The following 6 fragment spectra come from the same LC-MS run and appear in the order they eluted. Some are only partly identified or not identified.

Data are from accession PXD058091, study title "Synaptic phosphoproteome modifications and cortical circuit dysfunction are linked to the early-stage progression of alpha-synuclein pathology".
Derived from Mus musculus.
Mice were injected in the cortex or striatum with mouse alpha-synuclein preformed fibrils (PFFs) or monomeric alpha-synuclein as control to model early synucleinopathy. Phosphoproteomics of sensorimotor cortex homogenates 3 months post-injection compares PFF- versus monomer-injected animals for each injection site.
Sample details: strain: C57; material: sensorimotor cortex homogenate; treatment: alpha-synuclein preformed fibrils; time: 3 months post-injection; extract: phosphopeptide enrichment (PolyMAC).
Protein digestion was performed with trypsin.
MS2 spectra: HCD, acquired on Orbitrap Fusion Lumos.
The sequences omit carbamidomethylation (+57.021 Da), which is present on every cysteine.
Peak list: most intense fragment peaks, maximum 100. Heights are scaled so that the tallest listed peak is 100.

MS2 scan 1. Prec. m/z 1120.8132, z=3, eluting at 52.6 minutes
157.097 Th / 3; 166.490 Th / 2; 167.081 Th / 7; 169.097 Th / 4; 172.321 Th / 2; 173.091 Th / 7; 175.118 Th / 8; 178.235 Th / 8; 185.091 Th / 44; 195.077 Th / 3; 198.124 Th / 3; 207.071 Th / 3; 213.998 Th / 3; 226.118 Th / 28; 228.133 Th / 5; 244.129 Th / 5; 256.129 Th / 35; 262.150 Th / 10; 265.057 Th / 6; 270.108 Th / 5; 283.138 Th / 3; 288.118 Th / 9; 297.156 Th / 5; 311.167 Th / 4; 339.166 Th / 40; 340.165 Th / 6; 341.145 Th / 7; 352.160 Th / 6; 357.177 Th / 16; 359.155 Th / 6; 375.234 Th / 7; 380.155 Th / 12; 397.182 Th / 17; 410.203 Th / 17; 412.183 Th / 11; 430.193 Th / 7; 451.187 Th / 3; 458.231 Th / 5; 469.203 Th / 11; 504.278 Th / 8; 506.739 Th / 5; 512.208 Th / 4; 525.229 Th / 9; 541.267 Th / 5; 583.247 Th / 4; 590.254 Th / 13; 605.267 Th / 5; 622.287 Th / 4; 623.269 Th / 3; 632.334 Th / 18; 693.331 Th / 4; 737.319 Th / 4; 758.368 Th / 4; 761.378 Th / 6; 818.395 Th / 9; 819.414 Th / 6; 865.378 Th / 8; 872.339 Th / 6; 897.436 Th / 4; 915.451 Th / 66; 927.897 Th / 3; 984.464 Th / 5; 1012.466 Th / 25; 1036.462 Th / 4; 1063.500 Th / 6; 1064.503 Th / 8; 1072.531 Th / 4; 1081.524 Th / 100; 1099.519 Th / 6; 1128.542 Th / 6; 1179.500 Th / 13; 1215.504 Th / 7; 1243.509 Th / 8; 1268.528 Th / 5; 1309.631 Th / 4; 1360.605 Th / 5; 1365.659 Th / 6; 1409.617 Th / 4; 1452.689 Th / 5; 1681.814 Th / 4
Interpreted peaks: a2 157.097, b2-H2O 167.081, internal-AT 173.091, y1 175.118, b2 185.091, internal-PQ-CO 198.124, internal-PQ 226.118, a3 228.133, y4-NH3++ 244.129, b3 256.129, y2 262.150, internal-PS[+79.9663] 265.057, internal-DPG 270.108, internal-PGAG 283.138, internal-TAD 288.118, internal-PQA 297.156, b4-H2O 339.166, internal-ADPG 341.145, b4 357.177, internal-ATAD 359.155, y3 375.234, internal-GNPQ 397.182, b5-H2O 410.203, internal-PGEQ 412.183, y8++ 458.231, internal-PQAGD 469.203, y4 504.278, b6-H2O 525.229, y10-H3PO4++ 541.267, y10++ 590.254, b7-H2O 622.287, y5 632.334, y6 761.378, y7 818.395, y8-H2O 897.436, y8 915.451, y9-H3PO4 984.464, b12 1036.462, y10-H3PO4 1081.524, y10 1179.500, y26++ 1268.528, y30-H3PO4++ 1360.605, y14-H3PO4 1365.659, y15-H3PO4 1452.689
Top candidate: [+42.0106]-AAATADPGAGNPQAGDSSGGDSGGGLPS[+79.9663]PGEQELSR
P(correct): 0.99
Modified residues: acetylation on the N-terminus and phosphorylation on S28; Molecular formula: C131H207N42O60P; Share of listed intensity explained: 75%; Source protein: Ran-binding protein 10 (Ranbp10, Q6VN19); Stretches of unproven order: A1-A2, A5-G10, N11-P12, Q13-L26, P27-S28

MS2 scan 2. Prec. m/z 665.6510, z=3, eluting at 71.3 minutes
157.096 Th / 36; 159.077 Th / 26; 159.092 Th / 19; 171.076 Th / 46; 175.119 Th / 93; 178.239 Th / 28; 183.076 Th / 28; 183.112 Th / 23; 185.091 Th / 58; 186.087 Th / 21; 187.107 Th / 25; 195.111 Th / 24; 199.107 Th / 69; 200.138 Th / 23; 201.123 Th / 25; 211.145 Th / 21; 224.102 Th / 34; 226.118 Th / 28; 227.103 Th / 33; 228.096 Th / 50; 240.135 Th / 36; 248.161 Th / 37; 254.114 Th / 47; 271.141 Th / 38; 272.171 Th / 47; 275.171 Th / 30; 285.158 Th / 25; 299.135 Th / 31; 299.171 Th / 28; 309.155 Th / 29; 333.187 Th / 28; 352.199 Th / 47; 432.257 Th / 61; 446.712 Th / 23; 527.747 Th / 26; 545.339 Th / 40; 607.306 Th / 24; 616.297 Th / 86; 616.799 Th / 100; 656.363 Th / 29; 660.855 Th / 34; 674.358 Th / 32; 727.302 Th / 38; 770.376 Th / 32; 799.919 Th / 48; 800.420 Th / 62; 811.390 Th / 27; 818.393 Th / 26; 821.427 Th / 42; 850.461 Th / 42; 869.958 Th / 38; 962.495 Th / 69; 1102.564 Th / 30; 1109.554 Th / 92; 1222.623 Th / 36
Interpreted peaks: b2 159.077, y1 175.119, b3-H3PO4 228.096, internal-APA 240.135, b4-H3PO4 299.135, y3 333.187, y4 432.257, y5 545.339, y6-NH3 656.363, y15++ 799.919, y15++ isotope 800.420, y17-H3PO4++ 869.958, y9 962.495, y10 1109.554, y11 1222.623
Top candidate: SAS[+79.9663]APAAHLFDSSQLVSAR
P(correct): 0.95
Modified residues: phosphorylation on S3; Molecular formula: C82H132N25O31P; Share of listed intensity explained: 34%; Source protein: Junction-mediating and -regulatory protein (Jmy, Q9QXM1); Stretches of unproven order: S1-A2, S3-A4, P5-H8, D11-Q14, S17-A18

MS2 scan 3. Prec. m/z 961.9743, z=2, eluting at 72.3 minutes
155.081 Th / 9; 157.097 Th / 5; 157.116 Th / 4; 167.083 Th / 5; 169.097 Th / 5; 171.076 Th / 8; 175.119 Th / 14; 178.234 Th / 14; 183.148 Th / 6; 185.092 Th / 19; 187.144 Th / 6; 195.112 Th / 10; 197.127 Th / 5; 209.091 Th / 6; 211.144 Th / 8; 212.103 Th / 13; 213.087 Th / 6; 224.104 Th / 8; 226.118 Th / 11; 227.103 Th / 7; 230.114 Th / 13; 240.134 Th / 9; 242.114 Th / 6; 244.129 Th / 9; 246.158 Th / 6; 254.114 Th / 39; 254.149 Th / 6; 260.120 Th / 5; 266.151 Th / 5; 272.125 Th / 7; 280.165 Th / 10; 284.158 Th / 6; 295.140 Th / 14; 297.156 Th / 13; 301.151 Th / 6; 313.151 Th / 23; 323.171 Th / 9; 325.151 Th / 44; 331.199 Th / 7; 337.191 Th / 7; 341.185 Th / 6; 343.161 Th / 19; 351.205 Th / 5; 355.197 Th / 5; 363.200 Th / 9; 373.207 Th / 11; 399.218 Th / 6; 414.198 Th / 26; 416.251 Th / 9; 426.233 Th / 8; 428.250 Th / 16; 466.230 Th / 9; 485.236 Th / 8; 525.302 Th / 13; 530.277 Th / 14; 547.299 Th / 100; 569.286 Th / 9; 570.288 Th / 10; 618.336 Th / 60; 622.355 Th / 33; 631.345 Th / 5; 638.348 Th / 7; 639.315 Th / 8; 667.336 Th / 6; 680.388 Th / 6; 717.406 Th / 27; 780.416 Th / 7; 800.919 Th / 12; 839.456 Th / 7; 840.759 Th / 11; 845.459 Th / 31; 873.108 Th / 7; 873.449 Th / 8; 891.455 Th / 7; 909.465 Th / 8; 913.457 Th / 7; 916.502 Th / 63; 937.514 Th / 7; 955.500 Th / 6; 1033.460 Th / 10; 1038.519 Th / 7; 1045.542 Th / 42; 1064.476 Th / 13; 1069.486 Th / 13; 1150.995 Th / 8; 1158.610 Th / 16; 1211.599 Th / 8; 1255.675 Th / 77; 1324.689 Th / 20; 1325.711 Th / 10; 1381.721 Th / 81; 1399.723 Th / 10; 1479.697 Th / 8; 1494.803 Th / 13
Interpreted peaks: internal-PG 155.081, internal-AP 169.097, y1 175.119, internal-PL-CO 183.148, internal-PL 211.144, b3-H2O 212.103, internal-APG 226.118, b3 230.114, y2 246.158, b4-H2O 313.151, internal-ASTL 373.207, b5-H2O 426.233, y5-NH3 530.277, y5 547.299, b7-H3PO4 570.288, y6 618.336, internal-PLEAQV 638.348, b8-H3PO4 667.336, y7 717.406, b9-H3PO4 780.416, y8 845.459, b10-H3PO4 909.465, y9 916.502, y10 1045.542, y11 1158.610, y12 1255.675, y13-H3PO4 1324.689, y14-H3PO4 1381.721, y14 1479.697, y15-H3PO4 1494.803
Top candidate: AASTLGS[+79.9663]PLEAQVAPGFAR
P(correct): 0.99
Modified residues: phosphorylation on S7; Molecular formula: C81H132N23O29P; Share of listed intensity explained: 52%; Source protein: Brain-enriched guanylate kinase-associated protein (Begain, Q68EF6); Stretches of unproven order: A1-S3, T4-L5, G6-S7, P15-F17

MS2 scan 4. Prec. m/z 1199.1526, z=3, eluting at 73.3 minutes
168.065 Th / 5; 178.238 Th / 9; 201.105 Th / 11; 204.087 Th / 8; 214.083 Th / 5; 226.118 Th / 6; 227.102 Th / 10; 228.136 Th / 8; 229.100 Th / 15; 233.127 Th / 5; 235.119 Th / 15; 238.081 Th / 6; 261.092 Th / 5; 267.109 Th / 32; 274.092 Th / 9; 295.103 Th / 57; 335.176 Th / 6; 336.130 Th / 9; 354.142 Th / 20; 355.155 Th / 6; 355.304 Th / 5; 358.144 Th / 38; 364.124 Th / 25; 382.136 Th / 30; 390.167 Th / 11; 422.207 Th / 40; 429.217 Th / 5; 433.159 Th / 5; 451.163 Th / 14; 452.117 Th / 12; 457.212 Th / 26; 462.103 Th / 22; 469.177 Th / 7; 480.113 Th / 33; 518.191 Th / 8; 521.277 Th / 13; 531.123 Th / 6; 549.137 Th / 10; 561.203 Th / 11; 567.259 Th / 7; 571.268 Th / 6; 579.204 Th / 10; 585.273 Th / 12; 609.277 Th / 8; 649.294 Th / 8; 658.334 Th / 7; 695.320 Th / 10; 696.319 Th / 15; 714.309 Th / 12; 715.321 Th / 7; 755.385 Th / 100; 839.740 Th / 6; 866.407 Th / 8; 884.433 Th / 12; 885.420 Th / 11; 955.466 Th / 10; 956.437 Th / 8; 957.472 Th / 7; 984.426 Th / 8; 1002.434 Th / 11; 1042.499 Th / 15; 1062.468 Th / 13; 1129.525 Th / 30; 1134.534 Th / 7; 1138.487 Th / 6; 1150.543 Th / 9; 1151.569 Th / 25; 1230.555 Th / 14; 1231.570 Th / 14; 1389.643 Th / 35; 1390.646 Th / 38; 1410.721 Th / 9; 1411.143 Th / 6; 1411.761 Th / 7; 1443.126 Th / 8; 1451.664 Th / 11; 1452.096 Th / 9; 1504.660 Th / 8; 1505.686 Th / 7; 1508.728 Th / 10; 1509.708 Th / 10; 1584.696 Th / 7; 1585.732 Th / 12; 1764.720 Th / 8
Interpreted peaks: b3-H3PO4 238.081, b4-H3PO4 295.103, y3 335.176, internal-PME 358.144, b5-H3PO4 382.136, y4 422.207, a5 452.117, internal-PMEV 457.212, b5-H2O 462.103, b5 480.113, y5 521.277, b6-H2O 549.137, internal-PMEVQ 585.273, internal-PHVSGM 609.277, y6 658.334, y13++ 695.320, internal-PMEVQE 714.309, y7 755.385, y8-H2O 866.407, y8 884.433, y9 955.466, y19++ 984.426, y10 1042.499, y11 1129.525, y13 1389.643, y13 isotope 1390.646, y14 1504.660
Top candidate: [-17.0265]-QGS[+79.9663]GSSQPMEVQEGYGFGSDDPYSSAEPHVSGMK
P(correct): 0.90
Modified residues: cyclisation to pyroglutamate on the N-terminus and phosphorylation on S3; Molecular formula: C148H216N39O60PS2; Share of listed intensity explained: 52%; Source protein: Transcription intermediary factor 1-beta (Trim28, Q62318); Stretches of unproven order: Q1-S5, S6-Y15, G16-D20, P22-Y23, G32-K34

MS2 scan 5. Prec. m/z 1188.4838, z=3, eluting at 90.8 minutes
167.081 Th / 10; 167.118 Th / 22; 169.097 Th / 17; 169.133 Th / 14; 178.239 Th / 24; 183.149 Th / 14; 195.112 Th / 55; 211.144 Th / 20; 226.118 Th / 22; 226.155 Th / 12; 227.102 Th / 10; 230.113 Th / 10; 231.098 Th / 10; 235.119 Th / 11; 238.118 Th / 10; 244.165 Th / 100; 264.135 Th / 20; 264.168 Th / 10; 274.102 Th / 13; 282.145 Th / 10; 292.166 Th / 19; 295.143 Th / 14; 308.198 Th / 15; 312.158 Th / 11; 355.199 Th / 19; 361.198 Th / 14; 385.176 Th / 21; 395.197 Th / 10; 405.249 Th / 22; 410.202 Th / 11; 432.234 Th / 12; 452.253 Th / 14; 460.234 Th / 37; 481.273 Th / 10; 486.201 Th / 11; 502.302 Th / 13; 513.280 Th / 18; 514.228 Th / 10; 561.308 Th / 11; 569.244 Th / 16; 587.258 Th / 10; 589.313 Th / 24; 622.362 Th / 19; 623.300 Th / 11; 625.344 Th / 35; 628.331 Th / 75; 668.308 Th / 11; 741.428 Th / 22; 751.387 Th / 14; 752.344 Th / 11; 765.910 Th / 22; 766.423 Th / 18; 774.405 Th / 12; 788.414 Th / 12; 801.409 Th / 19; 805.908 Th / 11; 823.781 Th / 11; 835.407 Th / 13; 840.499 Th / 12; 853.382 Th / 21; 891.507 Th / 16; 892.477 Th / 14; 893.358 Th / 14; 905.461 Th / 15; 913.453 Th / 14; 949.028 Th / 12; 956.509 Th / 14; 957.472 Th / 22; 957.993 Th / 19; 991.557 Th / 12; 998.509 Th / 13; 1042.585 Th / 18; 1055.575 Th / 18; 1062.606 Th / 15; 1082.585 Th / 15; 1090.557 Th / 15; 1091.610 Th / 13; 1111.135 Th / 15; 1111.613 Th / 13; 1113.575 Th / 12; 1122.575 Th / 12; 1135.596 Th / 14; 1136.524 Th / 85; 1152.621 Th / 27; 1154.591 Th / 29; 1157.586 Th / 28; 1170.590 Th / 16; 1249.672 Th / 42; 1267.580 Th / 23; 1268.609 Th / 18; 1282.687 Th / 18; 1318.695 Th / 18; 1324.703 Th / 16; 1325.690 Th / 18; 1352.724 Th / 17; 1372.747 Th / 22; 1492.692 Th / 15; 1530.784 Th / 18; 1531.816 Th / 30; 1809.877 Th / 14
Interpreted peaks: y2-H2O 226.155, y2 244.165, b3 274.102, y5++ 312.158, y3-H2O 355.199, y4 460.234, y5 623.300, y6 752.344, y7 853.382, y9 1136.524, y10 1267.580, y12 1492.692
Top candidate: SEGFELYNNSAQNGS[+79.9663]PES[+79.9663]PQMPWTEYSEPK
P(correct): 0.40
Other contenders: SEGFELYNNS[+79.9663]AQNGS[+79.9663]PESPQMPWTEYSEPK 0.15; SEGFELYNNS[+79.9663]AQNGSPES[+79.9663]PQMPWTEYSEPK 0.15; S[+79.9663]EGFELYNNSAQNGS[+79.9663]PESPQMPWTEYSEPK 0.05
The peaks do not settle the modification site.

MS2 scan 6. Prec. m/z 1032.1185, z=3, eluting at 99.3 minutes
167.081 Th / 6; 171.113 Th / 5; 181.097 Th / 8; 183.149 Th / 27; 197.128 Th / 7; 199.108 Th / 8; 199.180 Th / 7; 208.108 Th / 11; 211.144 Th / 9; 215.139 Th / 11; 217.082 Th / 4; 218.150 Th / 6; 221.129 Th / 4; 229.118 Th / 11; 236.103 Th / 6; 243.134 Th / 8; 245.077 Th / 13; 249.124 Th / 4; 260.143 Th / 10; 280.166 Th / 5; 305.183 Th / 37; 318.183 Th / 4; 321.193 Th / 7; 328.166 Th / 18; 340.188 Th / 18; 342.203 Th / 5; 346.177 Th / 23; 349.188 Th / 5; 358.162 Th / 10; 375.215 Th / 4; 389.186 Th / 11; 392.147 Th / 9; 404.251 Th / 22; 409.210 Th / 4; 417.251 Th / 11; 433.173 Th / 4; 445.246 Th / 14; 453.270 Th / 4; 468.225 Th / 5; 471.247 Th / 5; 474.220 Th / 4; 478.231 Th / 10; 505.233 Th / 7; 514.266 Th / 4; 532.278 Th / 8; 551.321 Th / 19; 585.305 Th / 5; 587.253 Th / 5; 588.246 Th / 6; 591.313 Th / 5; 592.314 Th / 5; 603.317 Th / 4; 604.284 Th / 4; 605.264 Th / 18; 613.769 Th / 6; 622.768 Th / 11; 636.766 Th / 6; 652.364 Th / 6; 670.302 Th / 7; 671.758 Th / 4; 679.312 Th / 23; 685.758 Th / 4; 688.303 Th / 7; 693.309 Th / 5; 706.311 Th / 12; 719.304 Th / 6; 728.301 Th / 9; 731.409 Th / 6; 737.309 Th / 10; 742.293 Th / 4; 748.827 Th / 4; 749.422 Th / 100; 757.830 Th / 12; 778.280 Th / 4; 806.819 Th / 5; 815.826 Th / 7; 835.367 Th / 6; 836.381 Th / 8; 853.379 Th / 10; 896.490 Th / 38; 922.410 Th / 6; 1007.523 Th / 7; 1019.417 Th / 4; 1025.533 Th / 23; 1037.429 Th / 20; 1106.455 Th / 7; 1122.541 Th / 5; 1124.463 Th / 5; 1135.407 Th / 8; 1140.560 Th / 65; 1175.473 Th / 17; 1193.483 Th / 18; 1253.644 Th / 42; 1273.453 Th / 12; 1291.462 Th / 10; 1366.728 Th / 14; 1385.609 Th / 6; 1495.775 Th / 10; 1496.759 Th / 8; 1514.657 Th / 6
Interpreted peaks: internal-PT-CO 171.113, internal-PT-H2O 181.097, internal-PI-CO 183.149, internal-PT 199.108, internal-PI 211.144, internal-IE-CO 215.139, internal-ES 217.082, y2 218.150, internal-TF-CO 221.129, internal-ID 229.118, internal-IE 243.134, internal-DE 245.077, internal-TF 249.124, b2 260.143, y3 305.183, internal-FPT-H2O 328.166, internal-PIE 340.188, internal-IID 342.203, internal-FPT 346.177, internal-IDE 358.162, y7++ 375.215, b3 389.186, internal-DEF 392.147, y4 404.251, internal-PTFV 445.246, internal-PIEI 453.270, internal-EIID 471.247, internal-KESE 474.220, internal-IDEF 505.233, internal-PTFVS 532.278, y5 551.321, b5-H2O 587.253, internal-PTFVSA 603.317, b5 605.264, y6 652.364, b6-H2O 688.303, b6 706.311, y7-H2O 731.409, y7 749.422, b14-H3PO4++ 815.826, b7-H2O 835.367, b7 853.379, y8 896.490, y9-H2O 1007.523, y9 1025.533, b9-H3PO4 1037.429, y10-H2O 1122.541, b10-H3PO4 1124.463, b9 1135.407, y10 1140.560, y11 1253.644, b11-H3PO4 1291.462, y12 1366.728, y13 1495.775
Top candidate: MKESETFS[+79.9663]DSS[+79.9663]PIEIIDEFPTFVSAK
P(correct): 0.90
Other contenders: MKESETFSDS[+79.9663]S[+79.9663]PIEIIDEFPTFVSAK 0.05
The peaks do not settle the modification site.
Modified residues: phosphorylation on S8 and phosphorylation on S11; Molecular formula: C131H202N28O52P2S; Share of listed intensity explained: 70%; Source protein: Reticulon-4 (Rtn4, Q99P72); Stretches of unproven order: M1-K2, S4-E5, S8-D9, S10-I13, A25-K26